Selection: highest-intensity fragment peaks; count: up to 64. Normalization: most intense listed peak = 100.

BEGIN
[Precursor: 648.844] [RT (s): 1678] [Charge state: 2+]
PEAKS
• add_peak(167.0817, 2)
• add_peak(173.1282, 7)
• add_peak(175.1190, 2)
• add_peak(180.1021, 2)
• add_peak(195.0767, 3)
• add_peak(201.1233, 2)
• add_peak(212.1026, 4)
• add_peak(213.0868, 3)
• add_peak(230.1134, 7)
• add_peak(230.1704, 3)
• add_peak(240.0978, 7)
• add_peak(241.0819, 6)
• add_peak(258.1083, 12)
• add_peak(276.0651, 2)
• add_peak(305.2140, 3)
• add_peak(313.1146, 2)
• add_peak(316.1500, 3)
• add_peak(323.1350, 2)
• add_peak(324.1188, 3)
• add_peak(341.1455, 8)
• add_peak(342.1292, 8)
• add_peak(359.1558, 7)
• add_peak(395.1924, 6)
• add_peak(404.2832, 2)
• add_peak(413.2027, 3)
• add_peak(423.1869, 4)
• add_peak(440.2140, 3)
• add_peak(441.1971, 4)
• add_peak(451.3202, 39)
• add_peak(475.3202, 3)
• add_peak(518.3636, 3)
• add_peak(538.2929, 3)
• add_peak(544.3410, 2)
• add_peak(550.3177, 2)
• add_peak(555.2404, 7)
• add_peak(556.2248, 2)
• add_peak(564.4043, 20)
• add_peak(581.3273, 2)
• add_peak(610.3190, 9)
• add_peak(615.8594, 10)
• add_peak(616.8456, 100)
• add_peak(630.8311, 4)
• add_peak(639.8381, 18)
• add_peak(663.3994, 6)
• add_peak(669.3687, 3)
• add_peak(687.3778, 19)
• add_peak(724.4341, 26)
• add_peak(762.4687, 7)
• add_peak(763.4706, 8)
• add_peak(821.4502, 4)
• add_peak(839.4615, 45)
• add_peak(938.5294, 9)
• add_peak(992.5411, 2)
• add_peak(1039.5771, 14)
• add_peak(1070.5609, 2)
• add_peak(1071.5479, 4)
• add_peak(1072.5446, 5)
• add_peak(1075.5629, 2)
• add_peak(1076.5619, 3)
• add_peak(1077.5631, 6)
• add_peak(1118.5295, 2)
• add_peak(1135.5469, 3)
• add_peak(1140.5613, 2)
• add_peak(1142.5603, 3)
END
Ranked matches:
1. QETVDC(cam)LK(tmtpro), 99%
Mods: carbamidomethylation on C6 and a TMTpro tag on K8
Chemical formula: C48[13C]7H94N12[15N]2O19S
Share of listed intensity explained: 50%
Cleavages seen: 6 of 7
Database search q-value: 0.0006
Precursor neutral mass: 1295.673 Da
Residues the ladder does not order: Q1-E2
Annotation: 451.32 y1 | 564.40 y2 | 724.43 y3 | 839.46 y4 | 938.53 y5 | 1039.58 y6 | 258.11 b2 | 359.16 b3 | 821.45 y4-H2O | 240.10 b2-H2O | 241.08 b2-NH3 | 341.15 b3-H2O | 342.13 b3-NH3 | 440.21 b4-H2O | 441.20 b4-NH3 | 555.24 b5-H2O | 556.22 b5-NH3 | 230.11 a2 | 639.84 precursor-H2O^2+ | 173.13 int TV-CO | 201.12 int TV | 276.07 int DC(cam) | 316.15 int TVD | 305.21 tag ion

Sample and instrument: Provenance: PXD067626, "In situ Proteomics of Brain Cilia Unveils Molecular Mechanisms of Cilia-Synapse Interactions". Sample: Mus musculus. Recorded for this sample: extract: streptavidin-enriched biotinylated proteins; fraction: fraction 2. Cleaved with trypsin. MS2 fragmentation method: HCD.